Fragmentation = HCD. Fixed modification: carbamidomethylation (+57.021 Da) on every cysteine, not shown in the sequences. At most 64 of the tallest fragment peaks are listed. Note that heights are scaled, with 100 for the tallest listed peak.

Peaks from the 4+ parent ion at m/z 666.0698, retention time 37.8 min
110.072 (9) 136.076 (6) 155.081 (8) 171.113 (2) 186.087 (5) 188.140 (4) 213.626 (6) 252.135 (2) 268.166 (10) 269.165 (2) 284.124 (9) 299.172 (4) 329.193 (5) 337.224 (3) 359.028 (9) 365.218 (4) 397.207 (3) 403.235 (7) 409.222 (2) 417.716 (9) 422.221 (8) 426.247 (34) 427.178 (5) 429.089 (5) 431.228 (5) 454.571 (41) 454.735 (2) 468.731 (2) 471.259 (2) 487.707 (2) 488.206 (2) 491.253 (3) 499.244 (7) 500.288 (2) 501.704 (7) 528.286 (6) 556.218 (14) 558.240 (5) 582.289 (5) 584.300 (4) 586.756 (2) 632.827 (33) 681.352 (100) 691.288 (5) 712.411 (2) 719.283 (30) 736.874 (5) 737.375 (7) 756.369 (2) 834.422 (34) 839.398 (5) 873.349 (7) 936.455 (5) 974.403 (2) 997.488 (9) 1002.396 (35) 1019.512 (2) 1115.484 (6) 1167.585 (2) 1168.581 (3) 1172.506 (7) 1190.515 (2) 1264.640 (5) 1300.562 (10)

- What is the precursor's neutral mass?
  That works out to 2660.250 Da: (m/z − 1.00728) × 4.

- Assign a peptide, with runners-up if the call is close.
  ASMHEYPGELGQPPGLYPSSHPPGR (confidence 99%)

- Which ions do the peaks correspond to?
  y_3 (329.193), y_4 (426.247), y_4^2+ (213.626), y_7 (737.375), y_8 (834.422), y_8^2+ (417.716), y_9 (997.488), y_9^2+ (499.244), y_11 (1167.585), y_11^2+ (584.300), y_12 (1264.640), y_12^2+ (632.827), y_12^3+ (422.221), y_13^2+ (681.352), y_13^3+ (454.571), b_4 (427.178), b_5 (556.218), b_6 (719.283), b_8 (873.349), b_9 (1002.396), b_9^2+ (501.704), b_10 (1115.484), b_10^2+ (558.240), b_11 (1172.506), b_11^2+ (586.756), b_12 (1300.562), y_4-NH3 (409.222), y_14-NH3^2+ (736.874), a_6 (691.288), a_9 (974.403), int(PG) (155.081), int(LG) (171.113), int(GQ) (186.087), int(PPG) (252.135), int(PGL) (268.166), int(PGE) (284.124), int(LGQ) (299.172), int(PPGL) (365.218), int(PGEL) (397.207), int(PGLY) (431.228), int(PPGLY) (528.286), int(PGELGQ) (582.289), imm H (110.072), imm Y (136.076)

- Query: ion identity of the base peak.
  At m/z 681.352: y_13^2+, corresponding to the last 13 residues (PPGLYPSSHPPGR), charge 2+.